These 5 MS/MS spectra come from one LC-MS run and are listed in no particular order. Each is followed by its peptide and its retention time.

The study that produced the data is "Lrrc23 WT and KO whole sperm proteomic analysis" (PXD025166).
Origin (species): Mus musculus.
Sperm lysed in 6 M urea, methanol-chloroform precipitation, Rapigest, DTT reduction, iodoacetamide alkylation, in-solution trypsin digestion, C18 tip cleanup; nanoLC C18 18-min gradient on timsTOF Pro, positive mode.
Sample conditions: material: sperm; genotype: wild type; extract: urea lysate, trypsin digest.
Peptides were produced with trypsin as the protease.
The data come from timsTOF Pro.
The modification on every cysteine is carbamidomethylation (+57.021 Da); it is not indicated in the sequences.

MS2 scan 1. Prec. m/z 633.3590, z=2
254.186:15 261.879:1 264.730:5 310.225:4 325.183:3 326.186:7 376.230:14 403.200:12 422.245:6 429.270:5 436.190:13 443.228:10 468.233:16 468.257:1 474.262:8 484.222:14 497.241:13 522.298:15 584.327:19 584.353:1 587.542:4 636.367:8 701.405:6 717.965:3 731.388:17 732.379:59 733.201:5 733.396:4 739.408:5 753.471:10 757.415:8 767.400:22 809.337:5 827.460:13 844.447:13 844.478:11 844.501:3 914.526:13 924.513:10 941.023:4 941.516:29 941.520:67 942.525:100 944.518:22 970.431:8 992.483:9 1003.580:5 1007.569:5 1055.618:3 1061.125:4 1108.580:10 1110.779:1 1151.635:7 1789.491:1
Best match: NPLPIFVYFR (confidence 99%)
Peak annotations:
y7 941.520
b8 944.518
y4 584.327
y5 731.388
y3-NH3 468.233
y6-NH3 827.460
y6 844.478
y7-NH3 924.513
b4 422.245
b3 325.183
RT: 17.0 min

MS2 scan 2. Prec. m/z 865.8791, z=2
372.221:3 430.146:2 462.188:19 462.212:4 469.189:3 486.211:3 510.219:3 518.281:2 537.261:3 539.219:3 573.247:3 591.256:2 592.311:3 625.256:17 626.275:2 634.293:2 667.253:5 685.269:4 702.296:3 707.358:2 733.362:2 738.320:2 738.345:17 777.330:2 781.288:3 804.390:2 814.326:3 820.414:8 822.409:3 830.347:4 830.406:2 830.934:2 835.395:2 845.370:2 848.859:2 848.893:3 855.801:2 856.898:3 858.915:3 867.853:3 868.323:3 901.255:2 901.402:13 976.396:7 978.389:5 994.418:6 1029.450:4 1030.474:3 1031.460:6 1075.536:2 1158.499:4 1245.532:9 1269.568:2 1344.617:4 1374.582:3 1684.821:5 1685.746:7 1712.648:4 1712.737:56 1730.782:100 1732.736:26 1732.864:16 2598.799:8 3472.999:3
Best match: QLDESEQYLYGDDR (confidence 99%)
Peak annotations:
y4 462.188
y5 625.256
y6 738.345
y7 901.402
y10 1245.532
b8-NH3 976.396
y9 1158.499
b6-NH3 685.269
y8 1029.450
b7 830.347
b6 702.296
b4 486.211
y11 1374.582
b5 573.247
b4-NH3 469.189
b10 1269.568
RT: 8.2 min

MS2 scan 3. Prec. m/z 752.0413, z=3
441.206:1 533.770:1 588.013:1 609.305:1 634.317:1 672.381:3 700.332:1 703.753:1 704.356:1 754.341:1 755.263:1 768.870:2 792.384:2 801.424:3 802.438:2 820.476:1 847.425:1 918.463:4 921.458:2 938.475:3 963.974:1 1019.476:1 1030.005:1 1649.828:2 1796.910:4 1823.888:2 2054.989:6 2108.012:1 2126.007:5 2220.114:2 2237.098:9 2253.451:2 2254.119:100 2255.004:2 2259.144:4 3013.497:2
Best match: KAEEFLEAAAQQHEQLQQR (confidence 99%)
Peak annotations:
prec 2254.119
y17 2054.989
y18 2126.007
b8 918.463
y15 1796.910
y5 672.381
y6 801.424
y7 938.475
y14 1649.828
b16 1823.888
y13^2 768.870
y7-NH3 921.458
y18-H2O 2108.012
y8^2 533.770
b7 847.425
y12^2 704.356
b4-NH3 441.206
y17-NH3^2 1019.476
RT: 8.0 min

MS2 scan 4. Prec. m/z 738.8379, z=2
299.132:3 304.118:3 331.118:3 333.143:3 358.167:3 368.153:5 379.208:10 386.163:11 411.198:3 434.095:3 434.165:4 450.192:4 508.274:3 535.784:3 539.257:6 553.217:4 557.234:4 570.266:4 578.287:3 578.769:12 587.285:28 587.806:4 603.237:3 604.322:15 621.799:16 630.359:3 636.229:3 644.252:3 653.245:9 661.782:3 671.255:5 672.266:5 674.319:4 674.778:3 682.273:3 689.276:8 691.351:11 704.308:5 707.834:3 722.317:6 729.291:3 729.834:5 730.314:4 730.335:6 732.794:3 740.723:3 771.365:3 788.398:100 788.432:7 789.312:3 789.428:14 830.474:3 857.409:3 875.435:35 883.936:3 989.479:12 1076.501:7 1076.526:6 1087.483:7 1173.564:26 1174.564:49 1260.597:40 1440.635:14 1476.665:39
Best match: ESSPSNSPSPQGFR (confidence 99%)
Peak annotations:
y7 788.398
y12 1260.597
prec 1476.665
y8 875.435
y11^2 587.285
y11 1173.564
y12-H2O^2 621.799
y5 604.322
y9 989.479
y11-NH3^2 578.769
y6 691.351
internal SPSN 386.163
y3 379.208
b7 689.276
y10 1076.501
prec-H2O^2 isotope 730.335
b7-H2O 671.255
prec-H2O^2 729.834
y13^2 674.319
internal PSN 299.132
y11-H2O^2 578.287
RT: 4.9 min

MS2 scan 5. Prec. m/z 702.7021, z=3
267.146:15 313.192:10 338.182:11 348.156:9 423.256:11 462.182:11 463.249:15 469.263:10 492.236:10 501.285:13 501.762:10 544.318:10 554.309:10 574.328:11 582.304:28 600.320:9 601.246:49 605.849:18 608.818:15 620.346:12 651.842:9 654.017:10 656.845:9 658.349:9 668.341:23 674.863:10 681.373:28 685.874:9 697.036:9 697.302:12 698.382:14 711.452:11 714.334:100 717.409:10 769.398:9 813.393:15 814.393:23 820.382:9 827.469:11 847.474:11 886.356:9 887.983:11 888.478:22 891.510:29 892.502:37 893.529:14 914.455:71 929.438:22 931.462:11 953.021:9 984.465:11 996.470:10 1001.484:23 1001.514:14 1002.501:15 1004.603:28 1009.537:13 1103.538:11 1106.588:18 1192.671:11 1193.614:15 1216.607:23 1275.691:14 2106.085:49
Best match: FPSHIVPILTSTVIECHR (confidence 90%)
Peak annotations:
y5 714.334
y7 914.455
y4 601.246
b8 891.510
b9 1004.603
b6 681.373
b5 582.304
y8 1001.484
y15^2 isotope 888.478
y6 813.393
b12-H2O 1275.691
y5-NH3 697.302
y15^2 887.983
y8-NH3 984.465
b11 1192.671
internal SHI 338.182
b10-H2O^2 544.318
y8-H2O^2 492.236
a5 554.309
prec-NH3^3 697.036
RT: 12.8 min